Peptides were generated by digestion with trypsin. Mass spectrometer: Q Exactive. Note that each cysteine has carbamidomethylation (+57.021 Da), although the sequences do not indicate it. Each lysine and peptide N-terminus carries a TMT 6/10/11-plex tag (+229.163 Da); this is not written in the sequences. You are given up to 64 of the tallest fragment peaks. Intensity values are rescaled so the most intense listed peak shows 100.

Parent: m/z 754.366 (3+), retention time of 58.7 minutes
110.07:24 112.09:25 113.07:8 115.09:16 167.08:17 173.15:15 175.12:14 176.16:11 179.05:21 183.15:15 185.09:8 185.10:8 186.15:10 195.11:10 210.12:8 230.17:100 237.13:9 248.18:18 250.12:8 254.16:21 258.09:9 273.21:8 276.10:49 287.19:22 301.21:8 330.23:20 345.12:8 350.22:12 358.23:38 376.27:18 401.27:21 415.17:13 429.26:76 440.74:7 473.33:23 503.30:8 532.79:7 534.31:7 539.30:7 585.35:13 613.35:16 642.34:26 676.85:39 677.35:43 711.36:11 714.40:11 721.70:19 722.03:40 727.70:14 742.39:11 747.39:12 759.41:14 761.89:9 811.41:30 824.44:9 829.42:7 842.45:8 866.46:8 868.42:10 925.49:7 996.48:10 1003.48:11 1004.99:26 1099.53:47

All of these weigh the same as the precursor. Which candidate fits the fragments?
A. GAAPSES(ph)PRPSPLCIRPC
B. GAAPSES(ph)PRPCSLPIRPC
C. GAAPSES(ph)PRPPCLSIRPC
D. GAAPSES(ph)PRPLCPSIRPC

Answer B: GAAPSES(ph)PRPCSLPIRPC. How many b and y ions does each candidate match? 9 for A, 11 for B, 9 for C and 9 for D.

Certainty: 99%
Assigned peaks: 230.17 [whole tag], 429.26 [b(3)], 276.10 [y(2)], 1099.53 [y(9)], 677.35 [y(11)^2+ isotope], 722.03 [prec-H3PO4^3+ isotope], 676.85 [y(11)^2+], 358.23 [b(2)], 811.41 [b(7)-H3PO4], 642.34 [y(5)], 112.09 [immonium R-NH3], 287.19 [b(1)], 179.05 [y(1)], 254.16 [int PR], 401.27 [a(3)], 330.23 [a(2)], 721.70 [prec-H3PO4^3+], 167.08 [int PS-H2O], 613.35 [b(5)], 585.35 [a(5)], 415.17 [y(3)-NH3], 714.40 [a(6)], 742.39 [b(6)], 711.36 [y(12)-H3PO4^2+], 258.09 [y(2)-H2O], 824.44 [y(7)-H2O], 842.45 [y(7)], 185.09 [int PS], 866.46 [b(15)-H3PO4^2+], 345.12 [int PCS], 532.79 [b(9)-H3PO4^2+]